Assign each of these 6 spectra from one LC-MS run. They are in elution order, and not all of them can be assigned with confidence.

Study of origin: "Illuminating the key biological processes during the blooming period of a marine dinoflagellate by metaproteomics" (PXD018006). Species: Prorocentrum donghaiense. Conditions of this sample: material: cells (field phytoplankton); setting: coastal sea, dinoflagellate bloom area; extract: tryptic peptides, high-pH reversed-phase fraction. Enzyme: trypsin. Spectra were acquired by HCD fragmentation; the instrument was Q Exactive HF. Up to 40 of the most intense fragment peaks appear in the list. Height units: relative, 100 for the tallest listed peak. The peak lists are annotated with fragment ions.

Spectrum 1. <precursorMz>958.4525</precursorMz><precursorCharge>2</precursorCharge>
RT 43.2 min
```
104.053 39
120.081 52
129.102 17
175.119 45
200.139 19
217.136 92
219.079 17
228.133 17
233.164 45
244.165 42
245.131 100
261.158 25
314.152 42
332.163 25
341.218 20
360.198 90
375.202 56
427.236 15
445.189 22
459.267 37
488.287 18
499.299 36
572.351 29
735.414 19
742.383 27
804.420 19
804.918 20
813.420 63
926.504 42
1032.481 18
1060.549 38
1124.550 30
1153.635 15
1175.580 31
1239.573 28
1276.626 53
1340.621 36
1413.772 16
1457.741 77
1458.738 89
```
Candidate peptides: no confident match

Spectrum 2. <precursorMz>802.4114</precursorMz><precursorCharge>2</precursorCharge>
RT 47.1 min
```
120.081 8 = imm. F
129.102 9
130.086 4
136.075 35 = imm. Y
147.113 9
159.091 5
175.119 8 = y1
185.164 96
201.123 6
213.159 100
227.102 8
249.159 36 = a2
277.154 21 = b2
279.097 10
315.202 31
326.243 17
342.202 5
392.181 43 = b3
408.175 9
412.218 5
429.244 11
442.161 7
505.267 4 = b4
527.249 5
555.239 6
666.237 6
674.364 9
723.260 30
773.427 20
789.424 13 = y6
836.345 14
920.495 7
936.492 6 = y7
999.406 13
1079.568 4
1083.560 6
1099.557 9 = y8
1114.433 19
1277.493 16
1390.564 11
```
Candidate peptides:
1) IYDIYFPP[+15.9949]QYLR 0.45
2) IYDIYFP[+15.9949]PQYLR 0.25

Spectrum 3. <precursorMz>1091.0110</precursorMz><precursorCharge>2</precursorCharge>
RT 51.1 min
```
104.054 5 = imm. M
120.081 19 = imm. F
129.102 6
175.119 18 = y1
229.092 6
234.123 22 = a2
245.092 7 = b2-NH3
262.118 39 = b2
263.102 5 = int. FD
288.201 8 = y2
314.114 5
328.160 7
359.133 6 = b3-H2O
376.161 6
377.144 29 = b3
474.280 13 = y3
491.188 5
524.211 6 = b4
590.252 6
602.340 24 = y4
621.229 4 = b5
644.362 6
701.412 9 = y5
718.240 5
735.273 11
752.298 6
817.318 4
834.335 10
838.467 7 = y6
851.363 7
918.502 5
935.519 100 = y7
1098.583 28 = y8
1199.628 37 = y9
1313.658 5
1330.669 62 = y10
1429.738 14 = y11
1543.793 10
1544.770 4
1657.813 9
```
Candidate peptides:
1) NFDFN[-17.0265]MVMTYPHVQWLR 0.75

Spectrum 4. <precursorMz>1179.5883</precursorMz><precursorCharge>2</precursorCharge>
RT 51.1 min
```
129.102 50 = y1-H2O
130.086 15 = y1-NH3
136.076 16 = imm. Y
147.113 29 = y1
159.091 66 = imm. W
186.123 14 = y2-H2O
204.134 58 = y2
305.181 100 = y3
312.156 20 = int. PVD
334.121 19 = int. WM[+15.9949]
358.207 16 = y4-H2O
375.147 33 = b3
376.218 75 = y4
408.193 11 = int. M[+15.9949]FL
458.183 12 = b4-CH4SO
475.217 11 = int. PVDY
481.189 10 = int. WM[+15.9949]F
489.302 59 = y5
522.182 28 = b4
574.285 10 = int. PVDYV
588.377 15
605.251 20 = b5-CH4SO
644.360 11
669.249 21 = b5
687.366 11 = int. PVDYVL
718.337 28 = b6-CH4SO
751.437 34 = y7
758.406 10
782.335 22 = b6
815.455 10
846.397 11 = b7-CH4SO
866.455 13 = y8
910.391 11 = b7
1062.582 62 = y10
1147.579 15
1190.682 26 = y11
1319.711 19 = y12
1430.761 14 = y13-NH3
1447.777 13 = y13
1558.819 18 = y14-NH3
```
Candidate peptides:
1) GMWM[+15.9949]FLQQEKPVDYVLATGK at M+1 0.98

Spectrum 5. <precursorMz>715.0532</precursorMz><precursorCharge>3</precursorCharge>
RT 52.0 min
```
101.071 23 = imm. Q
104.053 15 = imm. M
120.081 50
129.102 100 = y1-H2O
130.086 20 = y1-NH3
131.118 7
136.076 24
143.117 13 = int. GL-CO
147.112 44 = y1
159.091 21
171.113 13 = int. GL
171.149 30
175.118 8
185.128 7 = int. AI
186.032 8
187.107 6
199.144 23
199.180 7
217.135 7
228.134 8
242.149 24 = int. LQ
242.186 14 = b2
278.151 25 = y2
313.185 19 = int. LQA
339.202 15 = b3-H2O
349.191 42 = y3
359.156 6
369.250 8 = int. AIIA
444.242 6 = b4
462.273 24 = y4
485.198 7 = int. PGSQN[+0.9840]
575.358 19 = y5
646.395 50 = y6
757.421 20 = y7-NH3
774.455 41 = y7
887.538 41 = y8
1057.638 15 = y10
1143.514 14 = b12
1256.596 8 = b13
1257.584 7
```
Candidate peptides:
1) LKDSPGSQN[+0.9840]GTGLLQAIIAMK 0.85

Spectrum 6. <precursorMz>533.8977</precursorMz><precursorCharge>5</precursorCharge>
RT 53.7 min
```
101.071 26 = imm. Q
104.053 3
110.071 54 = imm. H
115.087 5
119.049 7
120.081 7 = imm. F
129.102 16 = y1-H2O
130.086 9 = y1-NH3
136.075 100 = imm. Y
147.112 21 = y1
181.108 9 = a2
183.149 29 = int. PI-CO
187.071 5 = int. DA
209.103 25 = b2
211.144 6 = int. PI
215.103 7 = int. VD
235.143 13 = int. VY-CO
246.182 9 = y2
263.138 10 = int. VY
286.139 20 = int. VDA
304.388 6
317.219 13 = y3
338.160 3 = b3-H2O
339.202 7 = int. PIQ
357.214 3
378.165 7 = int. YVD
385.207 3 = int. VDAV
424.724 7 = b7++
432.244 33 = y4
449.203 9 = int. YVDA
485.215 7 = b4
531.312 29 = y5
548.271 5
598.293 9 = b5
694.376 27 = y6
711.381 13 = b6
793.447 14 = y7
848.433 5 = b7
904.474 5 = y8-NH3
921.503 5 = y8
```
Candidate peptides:
1) HAFEIIHLLTDKNPIQVYVDAVK at M+2 0.95